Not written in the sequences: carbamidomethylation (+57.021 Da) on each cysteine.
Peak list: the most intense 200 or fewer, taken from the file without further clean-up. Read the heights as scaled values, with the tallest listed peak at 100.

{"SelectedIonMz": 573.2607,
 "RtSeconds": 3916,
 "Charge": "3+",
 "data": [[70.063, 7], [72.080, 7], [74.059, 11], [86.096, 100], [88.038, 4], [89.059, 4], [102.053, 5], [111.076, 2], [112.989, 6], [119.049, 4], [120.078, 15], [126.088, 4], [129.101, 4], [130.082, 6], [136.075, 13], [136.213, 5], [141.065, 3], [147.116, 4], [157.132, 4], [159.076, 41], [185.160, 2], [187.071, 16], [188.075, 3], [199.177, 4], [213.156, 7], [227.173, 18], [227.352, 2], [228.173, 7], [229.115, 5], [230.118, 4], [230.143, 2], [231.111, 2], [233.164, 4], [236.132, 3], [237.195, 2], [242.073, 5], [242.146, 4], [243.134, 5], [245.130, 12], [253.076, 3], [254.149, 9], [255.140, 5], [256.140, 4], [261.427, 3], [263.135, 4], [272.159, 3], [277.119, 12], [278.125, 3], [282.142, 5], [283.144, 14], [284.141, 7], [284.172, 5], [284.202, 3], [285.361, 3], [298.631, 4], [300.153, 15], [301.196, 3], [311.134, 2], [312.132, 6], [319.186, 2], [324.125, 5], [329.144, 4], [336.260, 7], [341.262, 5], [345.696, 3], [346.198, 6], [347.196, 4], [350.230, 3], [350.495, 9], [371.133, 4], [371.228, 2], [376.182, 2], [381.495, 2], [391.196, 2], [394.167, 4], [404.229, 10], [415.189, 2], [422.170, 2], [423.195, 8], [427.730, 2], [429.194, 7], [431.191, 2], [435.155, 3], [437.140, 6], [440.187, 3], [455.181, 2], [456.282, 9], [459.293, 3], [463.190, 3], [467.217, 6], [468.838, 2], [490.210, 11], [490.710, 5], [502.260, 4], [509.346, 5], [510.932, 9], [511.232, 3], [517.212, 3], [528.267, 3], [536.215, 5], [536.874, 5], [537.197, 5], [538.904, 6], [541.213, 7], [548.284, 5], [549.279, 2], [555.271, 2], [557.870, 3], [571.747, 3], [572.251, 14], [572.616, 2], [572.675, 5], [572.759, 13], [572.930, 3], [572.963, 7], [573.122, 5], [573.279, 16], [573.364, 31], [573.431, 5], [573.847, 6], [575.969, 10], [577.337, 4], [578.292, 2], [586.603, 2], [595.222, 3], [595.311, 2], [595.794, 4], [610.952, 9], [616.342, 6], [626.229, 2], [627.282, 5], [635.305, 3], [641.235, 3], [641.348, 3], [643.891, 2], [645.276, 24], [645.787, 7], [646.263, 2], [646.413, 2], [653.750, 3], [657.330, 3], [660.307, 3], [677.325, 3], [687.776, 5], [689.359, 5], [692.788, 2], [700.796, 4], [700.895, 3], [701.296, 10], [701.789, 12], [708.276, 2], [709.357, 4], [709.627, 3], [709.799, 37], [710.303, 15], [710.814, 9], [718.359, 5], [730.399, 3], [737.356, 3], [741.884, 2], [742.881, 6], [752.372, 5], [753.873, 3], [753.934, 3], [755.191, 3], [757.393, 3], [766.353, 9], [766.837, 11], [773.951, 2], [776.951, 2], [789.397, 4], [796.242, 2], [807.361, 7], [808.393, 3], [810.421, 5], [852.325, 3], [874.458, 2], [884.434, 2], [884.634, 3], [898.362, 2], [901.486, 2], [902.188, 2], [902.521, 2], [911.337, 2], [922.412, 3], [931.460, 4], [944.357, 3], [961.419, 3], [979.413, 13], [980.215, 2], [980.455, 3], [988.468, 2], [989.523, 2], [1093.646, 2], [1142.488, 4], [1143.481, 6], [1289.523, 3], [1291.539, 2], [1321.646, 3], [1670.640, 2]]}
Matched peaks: 74.059 (y1++); 86.096 (Imm-L/I); 88.038 (a1); 102.053 (Imm-E); 120.078 (Imm-F); 129.101 (y1-H2O); 136.075 (Imm-Y); 159.076 (a2); 187.071 (b2); 188.075 (b2 iso1); 243.134 (IE internal); 272.159 (a3); 282.142 (b3-H2O); 284.172 (y2); 300.153 (b3); 429.194 (b4); 490.210 (y9++); 490.710 (y9++ iso1); 511.232 (y13+++); 645.276 (y11++); 660.307 (y6); 700.796 (y12-H2O++); 701.296 (y12-NH3++); 709.799 (y12++); 710.303 (y12++ iso1); 766.353 (y13++); 807.361 (y7); 922.412 (y8); 961.419 (y9-H2O); 979.413 (y9); 1142.488 (y10); 1289.523 (y11)
Candidates:
#1 DAIEFYGDFDGGFHK - highly likely
Elemental formula: C80H104N18O25 | Intensity explained: 34% | Bonds covered: 10 of 14 | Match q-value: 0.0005 | From protein: Glutaredoxin-dependent peroxiredoxin (L484_007342, W9QVC2) | Position in protein: 142-156 | Stretches of unproven order: D1-A2, D10-F13

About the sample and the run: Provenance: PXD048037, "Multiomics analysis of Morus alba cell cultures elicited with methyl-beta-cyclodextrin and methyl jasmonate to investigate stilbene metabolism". The sample comes from Morus alba. Conditions of this sample: material: suspension culture cells; extract: total protein, phenol extraction, tryptic digest; treatment: control (unelicited); time: 72 h. Proteins were cut into peptides with trypsin. Acquired on 6550 iFunnel Q-TOF LC/MS with CID.